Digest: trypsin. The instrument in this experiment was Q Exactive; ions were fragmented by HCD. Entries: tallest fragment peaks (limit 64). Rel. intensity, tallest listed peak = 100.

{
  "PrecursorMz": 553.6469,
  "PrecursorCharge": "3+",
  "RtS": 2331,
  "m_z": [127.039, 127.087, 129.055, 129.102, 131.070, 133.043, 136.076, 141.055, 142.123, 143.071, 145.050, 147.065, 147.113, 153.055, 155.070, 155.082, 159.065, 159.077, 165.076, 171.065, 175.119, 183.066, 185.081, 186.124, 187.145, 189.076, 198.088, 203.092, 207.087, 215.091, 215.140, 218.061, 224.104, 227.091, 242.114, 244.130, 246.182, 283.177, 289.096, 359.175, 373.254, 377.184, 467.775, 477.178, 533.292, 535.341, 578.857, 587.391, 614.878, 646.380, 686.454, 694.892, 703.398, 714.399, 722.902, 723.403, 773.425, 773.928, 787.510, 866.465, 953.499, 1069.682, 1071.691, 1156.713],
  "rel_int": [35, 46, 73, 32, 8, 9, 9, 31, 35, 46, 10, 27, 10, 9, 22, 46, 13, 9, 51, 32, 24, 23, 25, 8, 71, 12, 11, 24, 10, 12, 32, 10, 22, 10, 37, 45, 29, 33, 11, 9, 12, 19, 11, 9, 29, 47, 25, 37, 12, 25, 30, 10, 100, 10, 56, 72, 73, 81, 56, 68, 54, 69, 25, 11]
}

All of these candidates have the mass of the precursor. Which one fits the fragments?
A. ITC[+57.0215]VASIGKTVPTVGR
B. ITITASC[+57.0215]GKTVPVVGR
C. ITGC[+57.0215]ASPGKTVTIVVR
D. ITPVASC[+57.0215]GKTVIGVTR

Option C, ITGC[+57.0215]ASPGKTVTIVVR.

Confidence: secure, 99%
Peak identities: 175.119 is y1 | 373.254 is y3 | 587.391 is y5 | 686.454 is y6 | 787.510 is y7 | 1069.682 is y10 | 535.341 is y10++ | 1156.713 is y11 | 578.857 is y11++ | 722.902 is y14++ | 773.425 is y15++ | 215.140 is b2 | 714.399 is y14-NH3++ | 187.145 is a2 | 283.177 is internal PGK | 289.096 is internal GC[+57.0215]A | 133.043 is immonium C(cam) | 723.403 is y14++ iso1 | 773.928 is y15++ iso1
Probable second peptide in the scan: GPSYGLSAEVK [z=2] - 147.113 is y1 | 155.082 is b2 | 242.114 is b3 | 246.182 is y2 | 533.292 is y5 | 646.380 is y6 | 703.398 is y7 | 866.465 is y8 | 953.499 is y9